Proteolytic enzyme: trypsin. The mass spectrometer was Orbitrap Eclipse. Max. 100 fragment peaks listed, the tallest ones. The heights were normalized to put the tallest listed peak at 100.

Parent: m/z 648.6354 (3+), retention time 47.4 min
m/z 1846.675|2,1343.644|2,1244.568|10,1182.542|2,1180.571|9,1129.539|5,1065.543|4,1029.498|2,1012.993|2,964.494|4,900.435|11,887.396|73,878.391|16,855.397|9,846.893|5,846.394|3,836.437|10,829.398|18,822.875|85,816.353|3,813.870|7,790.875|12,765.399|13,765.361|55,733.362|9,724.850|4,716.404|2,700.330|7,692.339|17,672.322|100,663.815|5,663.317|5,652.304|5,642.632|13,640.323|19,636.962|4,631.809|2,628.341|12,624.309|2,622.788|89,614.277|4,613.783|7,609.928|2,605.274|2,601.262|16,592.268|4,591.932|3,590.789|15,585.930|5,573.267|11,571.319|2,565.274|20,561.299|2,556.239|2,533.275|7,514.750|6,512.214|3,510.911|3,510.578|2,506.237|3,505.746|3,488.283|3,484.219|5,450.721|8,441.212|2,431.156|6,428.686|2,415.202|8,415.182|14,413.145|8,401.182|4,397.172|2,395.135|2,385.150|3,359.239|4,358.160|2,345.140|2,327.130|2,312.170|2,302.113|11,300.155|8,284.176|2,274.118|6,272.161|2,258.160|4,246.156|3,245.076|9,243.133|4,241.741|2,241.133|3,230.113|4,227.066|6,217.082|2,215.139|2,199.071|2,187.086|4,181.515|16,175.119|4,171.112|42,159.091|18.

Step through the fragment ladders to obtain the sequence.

With a charge of 3+, the precursor at m/z 648.6354 amounts to 1942.884 Da as a neutral molecule.

The y-ion series, read from the C-terminus, with a start of 19.018 (water plus a proton):
y1 175.119: +156.101 = R
y2 246.156: +71.037 = A
y3 359.239: +113.083 = L/I
y4 488.283: +129.044 = E
y6 692.339: +204.056 = possibly G + M(+15.99) (order not shown)
y7 829.398: +137.059 = H
y8 900.435: +71.037 = A
y10 1129.539: +229.104 = possibly Q + T (order not shown)
y11 1244.568: +115.029 = D
y12 1343.644: +99.076 = V
Subtract the last y ion from the whole peptide (MH+): 600.25 = an open gap

Start at 1.007 (a proton) and follow the b series from the N-terminus:
b2 171.112: +170.105 = possibly A + V, or G + L/I (order not shown)
b3 300.155: +129.043 = E
b4 415.182: +115.027 = D
b5 601.262: +186.080 = W
b6 700.330: +99.068 = V

So far the sequence reads <170.105>EDWVD<229.104>AH<204.056>ELAR, with masses in place of the unread parts. I and L are not distinguished.

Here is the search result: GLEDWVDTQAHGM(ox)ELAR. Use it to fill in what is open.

GL accounts for the 170.105 gap (calc. 170.106).
TQ accounts for the 229.104 gap (calc. 229.106).
GM(ox) accounts for the 204.056 gap (calc. 204.057).
The peptide's calculated mass is 1942.884 Da.

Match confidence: secure
What each peak is:
159.091  imm. W
171.112  b2
175.119  y1
199.071  int DT-H2O
215.139  int LE-CO
217.082  int DT
227.066  int ED-H2O
230.113  int TQ
243.133  int LE
245.076  int ED
246.156  y2
272.161  a3
274.118  int DW-CO
300.155  b3
302.113  int DW
327.130  int DTQ-H2O
345.140  int DTQ
358.160  int LED
359.239  y3
397.172  b4-H2O
401.182  int DWV
413.145  int EDW-H2O
415.182  b4
415.202  y7²⁺
431.156  int EDW
450.721  y8²⁺
488.283  y4
505.746  y9-H2O²⁺
506.237  y9-NH3²⁺
514.750  y9²⁺
533.275  y10-CH4SO²⁺
565.274  y10²⁺
571.319  y5-CH4SO
573.267  a5
590.789  y11-CH4SO²⁺
591.932  y15³⁺
592.268  y15³⁺ 13C
601.262  b5
613.783  y11-H2O²⁺
614.277  y11-NH3²⁺
622.788  y11²⁺
628.341  y6-CH4SO
640.323  y12-CH4SO²⁺
642.632  prec-H2O³⁺
663.317  y12-H2O²⁺
663.815  y12-NH3²⁺
672.322  y12²⁺
692.339  y6
700.330  b6
733.362  y13-CH4SO²⁺
765.361  y13²⁺
765.399  y7-CH4SO
790.875  y14-CH4SO²⁺
813.870  y14-H2O²⁺
822.875  y14²⁺
829.398  y7
836.437  y8-CH4SO
855.397  y15-CH4SO²⁺
878.391  y15-H2O²⁺
887.396  y15²⁺
900.435  y8
964.494  y9-CH4SO
1065.543  y10-CH4SO
1129.539  y10
1180.571  y11-CH4SO
1244.568  y11
1343.644  y12